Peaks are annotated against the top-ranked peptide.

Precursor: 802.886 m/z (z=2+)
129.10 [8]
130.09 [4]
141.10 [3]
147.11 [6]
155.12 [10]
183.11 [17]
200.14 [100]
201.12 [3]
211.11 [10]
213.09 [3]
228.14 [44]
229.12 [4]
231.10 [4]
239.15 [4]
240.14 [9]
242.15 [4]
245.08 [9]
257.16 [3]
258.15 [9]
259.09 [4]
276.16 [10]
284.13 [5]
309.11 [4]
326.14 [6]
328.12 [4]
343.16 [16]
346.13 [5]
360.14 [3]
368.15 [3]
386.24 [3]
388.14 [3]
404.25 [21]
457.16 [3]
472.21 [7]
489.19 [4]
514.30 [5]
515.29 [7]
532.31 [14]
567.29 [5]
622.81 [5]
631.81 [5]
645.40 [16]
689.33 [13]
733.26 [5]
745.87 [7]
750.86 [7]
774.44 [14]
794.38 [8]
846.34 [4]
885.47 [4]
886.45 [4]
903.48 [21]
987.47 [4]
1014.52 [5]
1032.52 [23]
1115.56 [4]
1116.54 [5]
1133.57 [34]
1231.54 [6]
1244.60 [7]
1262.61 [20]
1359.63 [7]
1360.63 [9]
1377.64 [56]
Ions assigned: y1+ +K = 147.11 | y2+ +E = 276.16 | y3+ +K = 404.25 | y4+ +Q = 532.31 | y5+ +L = 645.40 | y6+ +E = 774.44 | y7+ +E = 903.48 | y8+ +E = 1032.52 | y9+ +T = 1133.57 | y9++ = 567.29 | y10+ +E = 1262.61 | y10++ = 631.81 | y11+ +D = 1377.64 | y11++ = 689.33 | y12++ +L = 745.87 | b2+ +NL = 228.14 | b3+ +D = 343.16 | b4+ +E = 472.21 | y1-H2O+ = 129.10 | y1-NH3+ = 130.09 | y2-H2O+ = 258.15 | y3-H2O+ = 386.24 | y4-H2O+ = 514.30 | y4-NH3+ = 515.29 | y7-H2O+ = 885.47 | y8-H2O+ = 1014.52 | y9-H2O+ = 1115.56 | y10-H2O+ = 1244.60 | y10-H2O++ = 622.81 | y11-H2O+ = 1359.63 | y11-NH3+ = 1360.63 | b2-NH3+ = 211.11 | b3-NH3+ = 326.14 | a2+ = 200.14 | precursor-NH3++ = 794.38 | int LD-CO = 201.12 | int ET-H2O = 213.09 | int LD = 229.12 | int ET = 231.10 | int LQ = 242.15 | int DE = 245.08 | int QK = 257.16 | int EE = 259.09 | int DET-H2O = 328.12 | int DET = 346.13 | int ETE = 360.14 | int EEE = 388.14 | int ETEE = 489.19
ID: NLDETEEELQKEK [confident]
Chemical formula: C66H109N17O29 | Share of listed intensity explained: 87% | Cleavages seen: 12 of 12 | Stretches of unproven order: none

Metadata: The sample analysed here came from Drosophila melanogaster. The study asks how the ER protein Gore-tex/Osiris23 (Gox) drives nanopore formation in Drosophila olfactory hair cuticle through ER-phagy and endocytosis. Affinity purification mass spectrometry of tagged Gox expressed in S2 cells was used to find interacting proteins, and a PTM analysis mapped Gox ubiquitination sites. The sample: strain: Schneider 2 (S2) cells; material: cultured cells; medium: Sf-900II serum-free medium. Proteolysis was carried out with trypsin.